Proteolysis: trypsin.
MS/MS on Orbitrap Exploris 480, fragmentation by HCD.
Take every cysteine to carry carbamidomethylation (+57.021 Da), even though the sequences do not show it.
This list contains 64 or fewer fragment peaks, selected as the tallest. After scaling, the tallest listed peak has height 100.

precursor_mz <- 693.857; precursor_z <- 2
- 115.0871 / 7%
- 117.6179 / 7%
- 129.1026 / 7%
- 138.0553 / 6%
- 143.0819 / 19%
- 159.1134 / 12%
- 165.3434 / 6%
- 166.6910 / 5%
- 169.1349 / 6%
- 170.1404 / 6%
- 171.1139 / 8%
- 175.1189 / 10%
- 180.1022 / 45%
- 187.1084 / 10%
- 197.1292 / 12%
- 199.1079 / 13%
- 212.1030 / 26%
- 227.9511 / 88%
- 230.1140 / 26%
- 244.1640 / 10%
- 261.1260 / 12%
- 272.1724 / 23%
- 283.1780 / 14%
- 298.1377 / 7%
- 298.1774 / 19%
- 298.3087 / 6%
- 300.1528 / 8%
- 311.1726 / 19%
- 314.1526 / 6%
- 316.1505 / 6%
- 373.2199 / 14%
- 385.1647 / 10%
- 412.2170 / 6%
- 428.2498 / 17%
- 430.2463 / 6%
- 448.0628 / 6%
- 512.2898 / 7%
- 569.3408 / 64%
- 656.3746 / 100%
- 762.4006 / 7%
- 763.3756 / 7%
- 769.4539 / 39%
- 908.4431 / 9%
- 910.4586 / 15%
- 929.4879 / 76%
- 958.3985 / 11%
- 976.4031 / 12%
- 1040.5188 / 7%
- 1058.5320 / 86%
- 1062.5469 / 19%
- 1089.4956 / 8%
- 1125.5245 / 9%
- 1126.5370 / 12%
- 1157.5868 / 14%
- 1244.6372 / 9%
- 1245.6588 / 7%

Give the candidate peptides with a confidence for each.
AASVECISPVTPR, probability 99%

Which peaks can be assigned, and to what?
y1 175.1189 | y2 272.1724 | y3 373.2199 | y5 569.3408 | y6 656.3746 | y7 769.4539 | y8 929.4879 | y9 1058.5320 | y11 1244.6372 | b2 143.0819 | b3 230.1140 | y9-H2O 1040.5188 | b3-H2O 212.1030 | b4-H2O 311.1726 | a2 115.0871 | SV-CO internal 159.1134 | PV-CO internal 169.1349 | TP-CO internal 171.1139 | SV internal 187.1084 | PV internal 197.1292 | TP internal 199.1079 | SVE-H2O internal 298.1377 | ISP internal 298.1774 | SVE internal 316.1505

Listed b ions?
b2 and b3.

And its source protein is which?
SHC-transforming protein 3 (Shc3, Q61120, Mus musculus), residues 352 to 364.